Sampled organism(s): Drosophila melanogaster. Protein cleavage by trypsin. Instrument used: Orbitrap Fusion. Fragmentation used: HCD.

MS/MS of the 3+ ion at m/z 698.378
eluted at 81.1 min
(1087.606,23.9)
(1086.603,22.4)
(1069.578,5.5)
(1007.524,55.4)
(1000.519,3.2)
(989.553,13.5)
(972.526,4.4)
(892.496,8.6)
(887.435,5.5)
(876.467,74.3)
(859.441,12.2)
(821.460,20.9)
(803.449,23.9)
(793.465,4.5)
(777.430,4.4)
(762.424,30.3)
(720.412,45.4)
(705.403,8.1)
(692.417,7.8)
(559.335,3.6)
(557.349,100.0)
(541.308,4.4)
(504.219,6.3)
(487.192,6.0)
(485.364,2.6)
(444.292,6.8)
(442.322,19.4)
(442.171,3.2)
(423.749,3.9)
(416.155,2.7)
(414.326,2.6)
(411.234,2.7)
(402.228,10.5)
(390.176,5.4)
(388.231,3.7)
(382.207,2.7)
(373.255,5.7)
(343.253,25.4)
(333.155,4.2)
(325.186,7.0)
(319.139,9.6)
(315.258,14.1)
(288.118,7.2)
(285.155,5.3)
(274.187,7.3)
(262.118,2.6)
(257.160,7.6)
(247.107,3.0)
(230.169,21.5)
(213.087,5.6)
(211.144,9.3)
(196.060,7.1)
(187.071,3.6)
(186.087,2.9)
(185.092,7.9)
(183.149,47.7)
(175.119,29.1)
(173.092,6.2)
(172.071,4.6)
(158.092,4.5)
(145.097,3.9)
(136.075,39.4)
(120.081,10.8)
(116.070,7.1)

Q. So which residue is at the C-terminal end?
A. Arginine, i.e. R.

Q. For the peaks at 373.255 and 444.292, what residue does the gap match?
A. The match is alanine (A): gap 71.037, residue mass 71.037.

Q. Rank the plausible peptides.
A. (tmt)-IVDYTADPINGFNAVVR (confidence 0.99)

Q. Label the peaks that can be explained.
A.
175.119	y1
274.187	y2
373.255	y3
444.292	y4
705.403	y6
762.424	y7
876.467	y8
989.553	y9
1086.603	y10
343.253	b1
442.322	b2
557.349	b3
720.412	b4
821.460	b5
892.496	b6
1007.524	b7
158.092	y1-NH3
257.160	y2-NH3
541.308	y5-NH3
859.441	y8-NH3
972.526	y9-NH3
1069.578	y10-NH3
803.449	b5-H2O
315.258	a1
414.326	a2
692.417	a4
793.465	a5
145.097	TA-CO internal
172.071	NG internal
173.092	TA internal
183.149	PI-CO internal
185.092	DP-CO internal
186.087	NA internal
187.071	AD internal
211.144	PI internal
213.087	DP internal
262.118	FN internal
285.155	ING internal
288.118	TAD internal
319.139	NGF internal
325.186	PIN internal
333.155	FNA internal
382.207	PING internal
390.176	GFNA internal
120.081	imm(F)
136.075	imm(Y)
230.169	tag ion
1087.606	y10 iso1

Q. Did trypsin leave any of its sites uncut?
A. None were missed.

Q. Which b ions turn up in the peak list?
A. b1, b2, b3, b4, b5, b6 and b7.

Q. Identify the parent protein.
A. RE04513p (Ccp84Ag, Q8MRD2), residues 98 to 114.

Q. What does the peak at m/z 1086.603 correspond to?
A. The signal at m/z 1086.603 is annotated y10: the last 10 residues (PINGFNAVVR), charge 1+.